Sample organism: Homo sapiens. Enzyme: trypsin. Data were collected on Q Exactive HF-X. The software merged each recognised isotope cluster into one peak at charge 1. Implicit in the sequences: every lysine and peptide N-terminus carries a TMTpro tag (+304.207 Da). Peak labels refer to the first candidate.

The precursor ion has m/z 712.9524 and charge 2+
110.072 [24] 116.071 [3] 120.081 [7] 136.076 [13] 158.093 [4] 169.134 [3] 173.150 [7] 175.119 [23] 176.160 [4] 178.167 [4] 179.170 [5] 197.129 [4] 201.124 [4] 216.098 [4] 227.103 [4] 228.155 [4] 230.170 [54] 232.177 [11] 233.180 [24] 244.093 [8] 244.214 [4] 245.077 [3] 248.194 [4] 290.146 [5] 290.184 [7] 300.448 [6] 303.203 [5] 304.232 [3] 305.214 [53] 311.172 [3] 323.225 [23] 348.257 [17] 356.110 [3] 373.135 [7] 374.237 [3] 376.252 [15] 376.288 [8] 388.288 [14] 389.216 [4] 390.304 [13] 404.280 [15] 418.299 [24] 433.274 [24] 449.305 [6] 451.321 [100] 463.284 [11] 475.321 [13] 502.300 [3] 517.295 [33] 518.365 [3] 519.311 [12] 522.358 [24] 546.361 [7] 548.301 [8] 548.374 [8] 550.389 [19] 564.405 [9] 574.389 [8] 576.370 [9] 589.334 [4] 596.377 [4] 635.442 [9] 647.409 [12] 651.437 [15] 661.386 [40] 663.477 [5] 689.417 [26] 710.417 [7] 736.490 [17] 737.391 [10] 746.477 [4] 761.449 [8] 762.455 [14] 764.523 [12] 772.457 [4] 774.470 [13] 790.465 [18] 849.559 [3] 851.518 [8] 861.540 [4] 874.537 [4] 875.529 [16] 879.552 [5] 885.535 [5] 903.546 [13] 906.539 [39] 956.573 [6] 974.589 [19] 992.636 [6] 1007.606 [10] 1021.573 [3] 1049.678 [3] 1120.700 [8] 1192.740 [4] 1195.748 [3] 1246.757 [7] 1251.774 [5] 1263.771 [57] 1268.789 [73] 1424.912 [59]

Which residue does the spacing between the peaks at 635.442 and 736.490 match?
The observed gap, 101.048, agrees with the residue mass of threonine (T), 101.048.

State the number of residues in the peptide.
A total of 8 residues.

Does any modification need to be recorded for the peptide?
No.

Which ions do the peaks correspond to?
451.321  y1
305.214  tag ion
689.417  b4
418.299  b1
522.358  y2
974.589  b7
790.465  b5
736.490  y4
475.321  b2
390.304  a1
903.546  b6
1007.606  y7
635.442  y3
574.389  b3
851.518  y5
956.573  b7-H2O
885.535  b6-H2O
772.457  b5-H2O

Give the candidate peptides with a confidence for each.
LGVDTIAK - very high

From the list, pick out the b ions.
b1, b2, b3, b4, b5, b6 and b7.

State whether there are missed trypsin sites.
No missed sites.

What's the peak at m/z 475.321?
What appears at m/z 475.321 is b2, namely the first 2 residues (LG), charge 1+.

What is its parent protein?
UBX domain-containing protein 6 (UBXN6, Q9BZV1), residues 173 to 180.